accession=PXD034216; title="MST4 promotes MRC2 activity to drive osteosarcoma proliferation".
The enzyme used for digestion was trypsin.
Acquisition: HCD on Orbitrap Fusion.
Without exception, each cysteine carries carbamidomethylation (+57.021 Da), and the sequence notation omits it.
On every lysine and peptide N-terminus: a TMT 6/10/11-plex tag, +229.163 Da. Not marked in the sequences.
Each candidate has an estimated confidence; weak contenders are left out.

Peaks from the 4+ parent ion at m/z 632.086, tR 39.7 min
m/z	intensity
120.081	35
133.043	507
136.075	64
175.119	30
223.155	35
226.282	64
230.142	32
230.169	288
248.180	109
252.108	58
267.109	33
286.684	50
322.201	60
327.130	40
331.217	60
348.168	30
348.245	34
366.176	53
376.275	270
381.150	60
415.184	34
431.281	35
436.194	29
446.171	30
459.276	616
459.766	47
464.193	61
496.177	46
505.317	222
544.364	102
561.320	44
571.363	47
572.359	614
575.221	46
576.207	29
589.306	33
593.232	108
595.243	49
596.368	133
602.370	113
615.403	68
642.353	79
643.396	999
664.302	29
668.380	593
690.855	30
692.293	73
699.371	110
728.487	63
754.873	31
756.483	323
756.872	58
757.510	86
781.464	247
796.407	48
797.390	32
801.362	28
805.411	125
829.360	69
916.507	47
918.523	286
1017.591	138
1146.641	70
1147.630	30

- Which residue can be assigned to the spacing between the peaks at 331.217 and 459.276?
  They sit 128.059 apart, and that matches glutamine (Q) (residue mass 128.059).

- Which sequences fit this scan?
  TQIAICPN(deam)NHEVHIYEK (prob. 85%); alternatively TQIAICPNN(deam)HEVHIYEK (prob. 10%)
The fragments leave the site open.

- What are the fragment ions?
  - 133.043: imm(C(cam))
- 136.075: imm(Y)
- 230.169: intact tag
- 252.108: internal NH
- 267.109: internal HE
- 327.130: internal PN(deam)N
- 331.217: b(1)
- 348.168: internal HEV-18
- 366.176: internal HEV
- 376.275: y(1)
- 381.150: internal NHE
- 431.281: a(2)
- 459.276: b(2)
- 459.766: y(5)^2+
- 496.177: internal N(deam)NHE
- 505.317: y(2)
- 544.364: a(3)
- 572.359: b(3)
- 593.232: internal PN(deam)NHE
- 615.403: a(4)
- 642.353: y(8)^2+
- 643.396: b(4)
- 668.380: y(3)
- 690.855: y(9)-17^2+
- 699.371: y(9)^2+
- 728.487: a(5)
- 754.873: b(11)^2+
- 756.483: b(5)
- 781.464: y(4)
- 796.407: y(11)-18^2+
- 805.411: y(11)^2+
- 916.507: b(6)
- 918.523: y(5)
- 1017.591: y(6)
- 1146.641: y(7)

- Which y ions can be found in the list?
  y1, y2, y3, y4, y5, y6, y7, y8, y9 and y11.

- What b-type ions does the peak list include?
  b1, b2, b3, b4, b5, b6 and b11.

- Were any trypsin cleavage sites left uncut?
  No missed sites.